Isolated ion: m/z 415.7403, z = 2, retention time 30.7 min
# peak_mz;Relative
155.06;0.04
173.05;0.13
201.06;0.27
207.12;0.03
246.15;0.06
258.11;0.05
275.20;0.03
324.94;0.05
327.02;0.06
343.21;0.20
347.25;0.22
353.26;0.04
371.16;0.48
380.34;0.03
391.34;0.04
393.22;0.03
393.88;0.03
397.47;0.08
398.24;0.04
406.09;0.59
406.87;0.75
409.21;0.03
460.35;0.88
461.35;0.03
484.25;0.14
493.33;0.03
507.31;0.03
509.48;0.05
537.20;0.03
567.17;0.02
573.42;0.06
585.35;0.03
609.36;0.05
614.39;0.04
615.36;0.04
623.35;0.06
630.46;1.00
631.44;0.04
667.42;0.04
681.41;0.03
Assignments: 173.05 (a2); 201.06 (b2); 246.15 (y2); 258.11 (b3); 343.21 (a4); 347.25 (y3); 353.26 (b4-H2O); 371.16 (b4); 406.87 (parent-H2O²⁺); 460.35 (y4); 461.35 (y4 M+1); 484.25 (b5); 573.42 (y5); 585.35 (b6); 630.46 (y6); 631.44 (y6 M+1)
Putative peptide: AEGILTAR (99%)
Modifications: none
Formula: C35H63N11O12
Theoretical neutral mass: 829.4658 Da
Explained intensity: 74%
Protein's organism: Clostridioides difficile

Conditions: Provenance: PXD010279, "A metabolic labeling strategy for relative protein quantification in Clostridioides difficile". The analysed material came from Clostridioides difficile 630. Experimental condition: strain: 630Δerm; material: cells; extract: cytosolic protein fraction; medium: brain heart infusion (BHI) complex medium; time: late exponential phase; internal standard: 15N-labelled cells grown on 15N-CDCM. Proteolysis was carried out with trypsin. The instrument was LTQ Orbitrap Velos, and the fragmentation method was CID. The fragment scans are low resolution (about ±0.5 m/z).